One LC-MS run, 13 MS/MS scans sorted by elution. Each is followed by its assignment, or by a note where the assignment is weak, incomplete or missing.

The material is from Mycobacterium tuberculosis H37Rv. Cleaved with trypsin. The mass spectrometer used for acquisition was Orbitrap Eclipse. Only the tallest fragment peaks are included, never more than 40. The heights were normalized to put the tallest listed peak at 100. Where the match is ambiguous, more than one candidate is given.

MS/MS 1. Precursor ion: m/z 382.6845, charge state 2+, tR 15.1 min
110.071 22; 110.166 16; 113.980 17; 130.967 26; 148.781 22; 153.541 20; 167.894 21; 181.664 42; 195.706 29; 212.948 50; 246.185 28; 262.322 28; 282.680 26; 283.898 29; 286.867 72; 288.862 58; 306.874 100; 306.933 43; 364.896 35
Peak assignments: 246.185: y2
Candidate sequences:
1. M(+15.99)AGAGDVK [0.30]

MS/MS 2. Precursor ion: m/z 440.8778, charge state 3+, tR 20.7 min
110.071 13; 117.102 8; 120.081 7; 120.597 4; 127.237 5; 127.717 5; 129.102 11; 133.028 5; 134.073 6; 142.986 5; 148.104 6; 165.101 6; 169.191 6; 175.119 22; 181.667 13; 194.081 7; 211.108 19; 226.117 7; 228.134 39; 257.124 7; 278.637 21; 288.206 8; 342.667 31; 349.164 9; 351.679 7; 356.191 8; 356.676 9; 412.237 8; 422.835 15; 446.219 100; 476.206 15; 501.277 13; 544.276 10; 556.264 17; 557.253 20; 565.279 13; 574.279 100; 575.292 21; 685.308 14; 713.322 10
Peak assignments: 175.119: y1, 476.206: y4, 356.676: y6 2+, 446.219: b4, 110.071: immonium H
Candidate sequences:
1. TSKEYHVEGDR [0.30]

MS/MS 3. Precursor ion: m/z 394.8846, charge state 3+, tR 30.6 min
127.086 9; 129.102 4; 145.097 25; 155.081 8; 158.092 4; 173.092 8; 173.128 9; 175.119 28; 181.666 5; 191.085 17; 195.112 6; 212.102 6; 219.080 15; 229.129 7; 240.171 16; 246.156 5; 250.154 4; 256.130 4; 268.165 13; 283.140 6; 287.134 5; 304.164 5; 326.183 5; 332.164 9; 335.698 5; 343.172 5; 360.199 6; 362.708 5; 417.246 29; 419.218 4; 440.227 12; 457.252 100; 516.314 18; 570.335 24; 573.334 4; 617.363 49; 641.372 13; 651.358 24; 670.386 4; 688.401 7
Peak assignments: no assignments
Candidate sequences: unknown

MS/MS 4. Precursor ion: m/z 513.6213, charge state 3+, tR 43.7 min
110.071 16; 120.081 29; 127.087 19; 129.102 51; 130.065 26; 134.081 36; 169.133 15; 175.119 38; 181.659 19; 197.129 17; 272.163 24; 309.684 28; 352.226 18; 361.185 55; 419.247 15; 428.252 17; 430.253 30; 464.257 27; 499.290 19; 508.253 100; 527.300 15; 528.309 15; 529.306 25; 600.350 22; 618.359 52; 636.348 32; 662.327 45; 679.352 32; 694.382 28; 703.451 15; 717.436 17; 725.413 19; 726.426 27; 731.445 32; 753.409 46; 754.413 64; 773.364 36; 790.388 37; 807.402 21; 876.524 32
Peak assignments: no assignments
Candidate sequences: unidentified

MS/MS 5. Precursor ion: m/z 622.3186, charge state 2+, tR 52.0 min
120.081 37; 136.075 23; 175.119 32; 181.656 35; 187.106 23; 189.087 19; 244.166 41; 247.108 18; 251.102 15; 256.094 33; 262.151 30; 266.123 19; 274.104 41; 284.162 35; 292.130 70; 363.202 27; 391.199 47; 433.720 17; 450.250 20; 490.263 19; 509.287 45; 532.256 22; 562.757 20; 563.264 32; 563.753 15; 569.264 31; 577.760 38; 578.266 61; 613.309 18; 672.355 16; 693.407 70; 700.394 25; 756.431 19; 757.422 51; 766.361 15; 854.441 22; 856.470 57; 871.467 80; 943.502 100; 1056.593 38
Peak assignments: 175.119: y1, 672.355: y6, 450.250: y9 2+, 274.104: b3, 363.202: y7-H2O 2+, 256.094: b3-H2O, 613.309: p-H2O 2+
Candidate sequences:
1. ASDAVGAVPVSDR [0.50]
Likely co-fragmented peptide: STLSYAIAGHPK/2 at m/z 622.84, with 189.087: b2, 244.166: y2, 509.287: y5, 693.407: y7, 856.470: y8, 943.502: y9

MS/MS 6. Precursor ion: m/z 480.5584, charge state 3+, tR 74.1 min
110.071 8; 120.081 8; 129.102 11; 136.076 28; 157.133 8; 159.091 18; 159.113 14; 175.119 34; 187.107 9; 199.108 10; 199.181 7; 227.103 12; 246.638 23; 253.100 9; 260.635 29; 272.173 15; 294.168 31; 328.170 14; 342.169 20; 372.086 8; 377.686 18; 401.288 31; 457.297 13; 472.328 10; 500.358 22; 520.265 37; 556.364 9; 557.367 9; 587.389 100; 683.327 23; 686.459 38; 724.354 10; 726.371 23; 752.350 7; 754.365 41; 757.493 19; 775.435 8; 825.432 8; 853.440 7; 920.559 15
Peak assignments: no assignments
Candidate sequences: unassigned
Several fragments fit a peptide of similar m/z: RHPEYAVSVLLR/3 at m/z 480.61, with 175.119: y1, 294.168: b2, 401.288: y3, 500.358: y4, 520.265: b4, 587.389: y5, 683.327: b5, 686.459: y6, 754.365: b6, 757.493: y7, 920.559: y8

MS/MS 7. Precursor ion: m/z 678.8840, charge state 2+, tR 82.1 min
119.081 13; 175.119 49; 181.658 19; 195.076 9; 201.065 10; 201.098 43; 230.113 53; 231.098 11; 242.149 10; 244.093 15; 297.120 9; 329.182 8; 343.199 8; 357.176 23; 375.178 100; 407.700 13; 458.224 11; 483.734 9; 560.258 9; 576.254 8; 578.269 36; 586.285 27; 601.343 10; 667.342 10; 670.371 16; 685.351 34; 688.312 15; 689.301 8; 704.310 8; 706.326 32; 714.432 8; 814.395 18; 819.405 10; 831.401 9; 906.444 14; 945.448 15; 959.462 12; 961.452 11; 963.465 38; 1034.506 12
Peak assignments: no assignments
Candidate sequences: no peptide assigned

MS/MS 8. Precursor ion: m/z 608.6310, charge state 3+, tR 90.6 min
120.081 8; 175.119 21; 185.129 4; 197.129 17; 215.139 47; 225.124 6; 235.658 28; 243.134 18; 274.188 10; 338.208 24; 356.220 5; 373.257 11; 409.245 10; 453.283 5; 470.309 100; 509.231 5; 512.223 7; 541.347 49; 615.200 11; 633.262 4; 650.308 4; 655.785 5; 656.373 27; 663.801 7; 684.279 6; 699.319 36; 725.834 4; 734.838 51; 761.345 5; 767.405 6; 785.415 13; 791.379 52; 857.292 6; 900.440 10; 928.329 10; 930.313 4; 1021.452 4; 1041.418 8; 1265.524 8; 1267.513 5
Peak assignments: no assignments
Candidate sequences: no peptide assigned

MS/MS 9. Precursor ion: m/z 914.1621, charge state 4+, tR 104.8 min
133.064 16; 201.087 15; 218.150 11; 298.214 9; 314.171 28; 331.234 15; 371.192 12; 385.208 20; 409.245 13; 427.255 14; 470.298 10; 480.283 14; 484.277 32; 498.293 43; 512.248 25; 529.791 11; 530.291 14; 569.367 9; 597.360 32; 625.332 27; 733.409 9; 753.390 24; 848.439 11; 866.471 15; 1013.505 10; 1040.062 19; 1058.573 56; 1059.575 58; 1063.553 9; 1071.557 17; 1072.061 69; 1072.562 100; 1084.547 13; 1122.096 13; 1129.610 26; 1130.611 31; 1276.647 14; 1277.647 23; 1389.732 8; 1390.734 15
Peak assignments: no assignments
Candidate sequences: no confident match
Several fragments fit a peptide of similar m/z: EALLAVPGSAAQIQLM(+15.99)APLDESSVIAK/3 at m/z 913.49, with 201.087: b2, 218.150: y2, 314.171: b3, 331.234: y3, 427.255: b4, 498.293: b5, 597.360: b6, 733.409: y7, 848.439: y8, 1058.573: y10, 1129.610: y11, 1276.647: y12, 1389.732: y13

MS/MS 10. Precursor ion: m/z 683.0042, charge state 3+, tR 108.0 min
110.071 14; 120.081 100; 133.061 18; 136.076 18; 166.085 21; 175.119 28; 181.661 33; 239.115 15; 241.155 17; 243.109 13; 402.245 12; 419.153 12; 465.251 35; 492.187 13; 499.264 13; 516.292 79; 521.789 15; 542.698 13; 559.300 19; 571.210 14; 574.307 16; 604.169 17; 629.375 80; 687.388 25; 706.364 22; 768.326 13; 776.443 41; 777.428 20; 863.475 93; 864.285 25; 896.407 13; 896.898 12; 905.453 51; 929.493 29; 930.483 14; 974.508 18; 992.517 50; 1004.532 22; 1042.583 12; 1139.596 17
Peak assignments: no assignments
Candidate sequences: not identified

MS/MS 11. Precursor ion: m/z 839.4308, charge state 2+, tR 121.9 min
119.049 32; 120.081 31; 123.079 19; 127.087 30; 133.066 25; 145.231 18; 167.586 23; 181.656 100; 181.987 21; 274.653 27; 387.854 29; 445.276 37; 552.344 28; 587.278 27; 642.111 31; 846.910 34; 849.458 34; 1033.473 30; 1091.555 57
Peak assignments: 445.276: y5, 849.458: y9, 1091.555: y11, 587.278: b6, 127.087: a2, 120.081: immonium F
Candidate sequences:
1. GPFGEVIEAFADGLAGK [0.60]

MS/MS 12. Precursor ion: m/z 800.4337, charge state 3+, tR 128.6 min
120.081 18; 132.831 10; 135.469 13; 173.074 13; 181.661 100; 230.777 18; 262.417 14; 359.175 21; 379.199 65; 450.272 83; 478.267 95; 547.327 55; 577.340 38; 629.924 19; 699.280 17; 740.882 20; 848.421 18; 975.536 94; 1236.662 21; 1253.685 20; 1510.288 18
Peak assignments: no assignments
Candidate sequences: no peptide assigned

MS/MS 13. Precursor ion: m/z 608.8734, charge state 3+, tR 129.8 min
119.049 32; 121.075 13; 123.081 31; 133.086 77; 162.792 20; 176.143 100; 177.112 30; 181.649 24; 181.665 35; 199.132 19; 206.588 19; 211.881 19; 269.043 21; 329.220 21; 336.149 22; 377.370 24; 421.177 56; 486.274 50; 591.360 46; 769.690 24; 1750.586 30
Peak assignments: no assignments
Candidate sequences: no reliable match